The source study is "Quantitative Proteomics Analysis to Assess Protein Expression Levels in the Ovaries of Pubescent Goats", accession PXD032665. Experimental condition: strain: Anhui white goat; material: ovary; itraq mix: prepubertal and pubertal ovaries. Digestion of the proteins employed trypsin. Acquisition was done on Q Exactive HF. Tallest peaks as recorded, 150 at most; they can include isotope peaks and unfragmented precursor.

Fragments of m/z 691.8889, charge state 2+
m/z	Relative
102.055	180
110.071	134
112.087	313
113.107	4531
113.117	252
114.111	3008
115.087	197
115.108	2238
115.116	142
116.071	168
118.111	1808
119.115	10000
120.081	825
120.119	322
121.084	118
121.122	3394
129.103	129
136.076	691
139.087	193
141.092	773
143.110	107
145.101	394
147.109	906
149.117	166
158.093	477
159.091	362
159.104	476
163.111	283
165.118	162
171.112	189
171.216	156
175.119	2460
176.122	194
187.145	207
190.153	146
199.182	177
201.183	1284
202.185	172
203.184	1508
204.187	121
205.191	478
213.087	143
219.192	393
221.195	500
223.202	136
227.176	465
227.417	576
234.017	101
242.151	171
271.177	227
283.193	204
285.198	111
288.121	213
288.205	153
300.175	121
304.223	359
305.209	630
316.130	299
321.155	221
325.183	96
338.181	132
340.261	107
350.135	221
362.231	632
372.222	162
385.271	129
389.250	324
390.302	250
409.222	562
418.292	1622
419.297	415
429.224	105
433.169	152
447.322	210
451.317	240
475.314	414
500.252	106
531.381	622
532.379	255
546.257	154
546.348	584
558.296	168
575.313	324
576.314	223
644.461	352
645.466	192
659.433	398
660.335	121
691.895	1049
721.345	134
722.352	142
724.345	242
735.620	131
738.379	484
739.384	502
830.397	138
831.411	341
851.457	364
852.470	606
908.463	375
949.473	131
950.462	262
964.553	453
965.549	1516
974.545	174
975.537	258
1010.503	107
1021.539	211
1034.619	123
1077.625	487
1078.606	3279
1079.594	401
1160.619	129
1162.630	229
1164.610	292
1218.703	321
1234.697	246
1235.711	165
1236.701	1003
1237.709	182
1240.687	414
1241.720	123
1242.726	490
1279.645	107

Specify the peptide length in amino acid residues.
9 residues in total.

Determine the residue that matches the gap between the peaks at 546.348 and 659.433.
The gap amounts to 113.085; the matching residue is leucine or isoleucine (L/I) at residue mass 113.084.

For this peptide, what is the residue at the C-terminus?
It is arginine (R).

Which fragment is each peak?
175.119 → y1
338.181 → y2
409.222 → y3
724.345 → y5
908.463 → y7
1021.539 → y8
362.231 → b1
475.314 → b2
546.348 → b3
659.433 → b4
974.545 → b6
158.093 → y1-17
321.155 → y2-17
447.322 → a2
102.055 → E immonium
112.087 → R-17 immonium
136.076 → Y immonium
159.091 → W immonium
305.209 → tag ion
113.107 → tag reporter
113.117 → tag reporter
114.111 → tag reporter
115.108 → tag reporter
115.116 → tag reporter
118.111 → tag reporter
119.115 → tag reporter
120.119 → tag reporter
121.122 → tag reporter
176.122 → y1 isotope

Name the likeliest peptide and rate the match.
- (+304.21)-GLAIWEAYR (confidence 0.99)

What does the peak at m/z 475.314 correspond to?
m/z 475.314 is identified as b2, representing the first 2 residues (GL), charge 1+.

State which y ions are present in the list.
y1, y2, y3, y5, y7 and y8.

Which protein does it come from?
Spliceosome associated factor 3, U4/U6 recycling protein (SART3, A0A452FI92), residues 224 to 232; it is shared, with other genes numbering 1.

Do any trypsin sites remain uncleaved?
Missed cleavages: none.